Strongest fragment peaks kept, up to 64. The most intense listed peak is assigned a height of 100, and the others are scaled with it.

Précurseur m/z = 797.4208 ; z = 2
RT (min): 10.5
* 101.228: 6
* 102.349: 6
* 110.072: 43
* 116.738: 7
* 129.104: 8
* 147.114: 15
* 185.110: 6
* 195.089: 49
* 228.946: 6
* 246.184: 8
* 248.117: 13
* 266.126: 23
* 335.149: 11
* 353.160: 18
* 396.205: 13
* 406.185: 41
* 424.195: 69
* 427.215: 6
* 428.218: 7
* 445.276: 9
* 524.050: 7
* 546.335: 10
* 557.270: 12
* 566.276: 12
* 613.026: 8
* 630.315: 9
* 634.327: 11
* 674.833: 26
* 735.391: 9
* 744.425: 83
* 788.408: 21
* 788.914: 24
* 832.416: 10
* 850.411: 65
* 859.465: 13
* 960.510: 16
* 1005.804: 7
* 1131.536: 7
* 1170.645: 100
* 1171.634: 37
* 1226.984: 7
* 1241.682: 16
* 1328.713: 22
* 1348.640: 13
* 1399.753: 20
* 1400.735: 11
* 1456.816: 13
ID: HGASAPLTDPTTQAVK - 99%
PTMs: none | Theoretical neutral mass: 1592.8158 Da | Precursor mass error: +7.0 ppm | Backbone bonds with an ion: 11 of 15 | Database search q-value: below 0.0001 | Protein match: HI0933 protein (DEACI_2484, A0A8S0W406) | Residues: 120-135 | Order not shown by the fragments: H1-G2, P6-L7, P10-T11, Q13-A14
Peaks accounted for:
m/z 147.114: y1+ +K
m/z 246.184: y2+ +V
m/z 445.276: y4+ +QA
m/z 546.335: y5+ +T
m/z 744.425: y7+ +PT
m/z 859.465: y8+ +D
m/z 960.510: y9+ +T
m/z 1170.645: y11+ +PL
m/z 1241.682: y12+ +A
m/z 1328.713: y13+ +S
m/z 1399.753: y14+ +A
m/z 195.089: b2+ +HG
m/z 266.126: b3+ +A
m/z 353.160: b4+ +S
m/z 424.195: b5+ +A
m/z 634.327: b7+ +PL
m/z 735.391: b8+ +T
m/z 850.411: b9+ +D
m/z 1348.640: b14+
m/z 674.833: b14++
m/z 129.104: y1-H2O+
m/z 248.117: b3-H2O+
m/z 335.149: b4-H2O+
m/z 406.185: b5-H2O+
m/z 832.416: b9-H2O+
m/z 1131.536: b12-H2O+
m/z 566.276: b12-H2O++
m/z 630.315: b13-H2O++
m/z 396.205: a5+
m/z 788.408: p-H2O++
m/z 788.914: p-NH3++
m/z 428.218: internal PTTQ
m/z 110.072: Imm-H

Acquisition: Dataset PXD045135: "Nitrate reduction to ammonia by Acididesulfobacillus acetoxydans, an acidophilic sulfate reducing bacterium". Sample source (organism): Acididesulfobacillus acetoxydans. Conditions of this sample: strain: DSM 29876; material: cells; medium: anoxic basal medium with glycerol and yeast extract; time: mid-exponential phase; treatment: nitrate as electron acceptor (20 mM nitrate). Proteolysis was carried out with trypsin. How were the spectra acquired? On Orbitrap Exploris 480, using HCD.